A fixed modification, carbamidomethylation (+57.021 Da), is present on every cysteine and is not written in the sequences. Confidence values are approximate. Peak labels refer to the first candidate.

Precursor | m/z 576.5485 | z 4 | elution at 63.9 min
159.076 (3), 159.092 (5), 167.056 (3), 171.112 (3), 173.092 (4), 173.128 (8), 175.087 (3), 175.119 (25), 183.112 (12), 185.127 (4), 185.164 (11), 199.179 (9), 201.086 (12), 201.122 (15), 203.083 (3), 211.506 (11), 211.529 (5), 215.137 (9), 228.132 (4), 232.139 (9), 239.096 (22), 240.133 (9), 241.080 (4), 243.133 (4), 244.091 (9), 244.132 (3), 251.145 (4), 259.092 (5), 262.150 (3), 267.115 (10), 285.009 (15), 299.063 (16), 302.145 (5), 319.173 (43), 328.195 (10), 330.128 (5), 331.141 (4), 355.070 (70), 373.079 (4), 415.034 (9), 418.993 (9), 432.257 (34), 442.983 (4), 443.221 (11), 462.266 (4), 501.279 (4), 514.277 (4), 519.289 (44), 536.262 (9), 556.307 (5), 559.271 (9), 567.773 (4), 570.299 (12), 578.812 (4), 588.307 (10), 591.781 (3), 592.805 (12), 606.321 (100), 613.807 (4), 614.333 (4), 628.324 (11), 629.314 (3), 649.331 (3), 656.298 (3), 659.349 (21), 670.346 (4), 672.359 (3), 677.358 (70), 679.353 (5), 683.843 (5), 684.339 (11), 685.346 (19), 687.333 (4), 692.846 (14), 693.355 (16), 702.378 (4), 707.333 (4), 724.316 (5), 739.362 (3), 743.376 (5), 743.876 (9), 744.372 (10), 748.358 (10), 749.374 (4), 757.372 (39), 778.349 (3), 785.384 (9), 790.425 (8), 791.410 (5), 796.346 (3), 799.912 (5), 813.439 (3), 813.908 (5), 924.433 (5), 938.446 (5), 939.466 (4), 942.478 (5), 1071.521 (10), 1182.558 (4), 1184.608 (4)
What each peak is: y1+ 175.119; y2+ 232.139; y3+ 319.173; y4+ 432.257; y5+ 519.289; y6+ 606.321; y7+ 677.358; y8+ 790.425; b3+ 328.195; b4+ 443.221; b5+ 556.307; b6+ 685.346; b7+ 813.439; b8+ 942.478; b9+ 1071.521; b9++ 536.262; b10+ 1184.608; b10++ 592.805; b11++ 628.324; b12++ 692.846; b13++ 757.372; b14++ 813.908; y3-NH3+ 302.145; y5-H2O+ 501.279; y5-H2O++ 251.145; y6-H2O+ 588.307; y7-H2O+ 659.349; b2-NH3+ 240.133; b12-H2O++ 683.843; b12-NH3++ 684.339; b13-H2O++ 748.358; int AS 159.076; int AE-CO 173.092; int SL-CO 173.128; int SL-H2O 183.112; int LA 185.127; int AE 201.086; int SL 201.122; int LE-CO 215.137; int EE-H2O 241.080; int LE 243.133; int EE 259.092; int AEE 330.128
Sequence: KQADLEKEELAEELASSLSGR
Certainty: 99%
Competing matches: none found
Modifications: none; Mass error: -0.1 ppm; Explained intensity: 61%; Bond coverage: 18 of 20; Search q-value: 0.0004; Source protein: Myosin-11 (MYH11, P35749); Protein positions: 1704-1724; Protein's organism: Homo sapiens; Order not shown by the fragments: K1-A3

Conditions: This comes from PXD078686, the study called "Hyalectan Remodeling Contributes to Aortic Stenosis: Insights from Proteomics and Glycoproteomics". The sample under study is from Homo sapiens. Experimental condition: material: aortic valve leaflet; extract: 4 M guanidine hydrochloride extract (core matrisome), deglycosylated. Digestion protease: trypsin. The instrument was Q Exactive HF, and the fragmentation method was HCD.